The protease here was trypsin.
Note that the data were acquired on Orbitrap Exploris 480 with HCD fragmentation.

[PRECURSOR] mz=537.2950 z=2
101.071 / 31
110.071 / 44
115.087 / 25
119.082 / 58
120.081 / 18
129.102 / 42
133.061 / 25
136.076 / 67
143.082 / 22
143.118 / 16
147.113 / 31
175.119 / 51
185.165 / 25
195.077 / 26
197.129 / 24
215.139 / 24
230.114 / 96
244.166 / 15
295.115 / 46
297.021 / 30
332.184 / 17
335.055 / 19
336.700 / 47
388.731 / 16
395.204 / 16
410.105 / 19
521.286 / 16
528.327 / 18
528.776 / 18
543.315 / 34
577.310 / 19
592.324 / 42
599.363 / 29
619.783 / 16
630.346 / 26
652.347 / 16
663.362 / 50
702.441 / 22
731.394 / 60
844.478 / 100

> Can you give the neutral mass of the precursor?
1072.575 Da, the result of (m/z minus 1.00728) times 2.

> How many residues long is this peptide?
A total of 10 residues.

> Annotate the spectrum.
844.48 y8; 230.11 b2; 731.39 y7; 129.10 y1-H2O; 543.32 y5; 147.11 y1; 101.07 imm(Q); 630.35 y6

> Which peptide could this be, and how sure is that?
TQLTSPVAEK
Chance of being right: 0.99
Alternatives: none

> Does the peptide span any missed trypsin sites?
No missed sites.

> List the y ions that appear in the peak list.
y1, y5, y6, y7 and y8.